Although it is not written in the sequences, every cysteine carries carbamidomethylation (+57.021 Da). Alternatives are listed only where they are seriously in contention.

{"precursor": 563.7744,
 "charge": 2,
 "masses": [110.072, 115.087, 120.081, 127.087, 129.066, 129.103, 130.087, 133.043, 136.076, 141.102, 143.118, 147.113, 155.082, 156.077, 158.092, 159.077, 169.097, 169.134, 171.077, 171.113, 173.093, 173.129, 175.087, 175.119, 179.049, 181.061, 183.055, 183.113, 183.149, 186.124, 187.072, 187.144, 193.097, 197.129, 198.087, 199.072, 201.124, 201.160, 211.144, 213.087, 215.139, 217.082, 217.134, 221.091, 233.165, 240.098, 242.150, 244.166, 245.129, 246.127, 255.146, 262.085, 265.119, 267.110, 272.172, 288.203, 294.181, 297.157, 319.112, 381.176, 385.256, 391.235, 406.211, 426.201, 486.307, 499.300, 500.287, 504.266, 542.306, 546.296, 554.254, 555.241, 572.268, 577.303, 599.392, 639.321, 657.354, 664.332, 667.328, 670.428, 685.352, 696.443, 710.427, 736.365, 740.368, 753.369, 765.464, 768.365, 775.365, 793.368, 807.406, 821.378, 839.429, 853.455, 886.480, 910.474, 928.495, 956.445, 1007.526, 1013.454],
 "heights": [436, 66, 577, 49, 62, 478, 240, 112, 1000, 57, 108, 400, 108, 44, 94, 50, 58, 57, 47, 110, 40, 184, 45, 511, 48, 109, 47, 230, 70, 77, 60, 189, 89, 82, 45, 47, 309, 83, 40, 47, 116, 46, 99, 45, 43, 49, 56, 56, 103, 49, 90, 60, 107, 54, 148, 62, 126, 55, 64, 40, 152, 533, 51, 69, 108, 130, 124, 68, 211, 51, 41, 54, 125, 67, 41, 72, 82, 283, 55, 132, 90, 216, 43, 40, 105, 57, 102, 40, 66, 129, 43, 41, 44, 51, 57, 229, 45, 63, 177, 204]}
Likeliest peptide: LGYESGEPFK
Estimated probability: 99%
PTMs: none
Formula: C52H75N11O17
Error: +0.0 ppm
Explained intensity: 36%
Bond coverage: 8 of 9
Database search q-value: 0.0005
Assignments: y1 = 147.113; y2 = 294.181; y3 = 391.235; y5 = 577.303; y6 = 664.332; y7 = 793.368; y8 = 956.445; y9 = 1013.454; b2 = 171.113; y1-H2O = 129.103; y1-NH3 = 130.087; y7-H2O = 775.365; a2 = 143.118; imm. F = 120.081; imm. Y = 136.076

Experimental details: Organisms in this study: Spodoptera frugiperda and Trichoplusia ni. Conditions of this sample: strain: Sf21; material: cells; extract: tryptic peptides, high pH reversed-phase prefractionated; method: MaxQuant Andromeda peak list, HCD FTMS. enzyme=trypsin. Peaks come from MaxQuant's processed lists, in which most multiply charged fragments are given as 1+.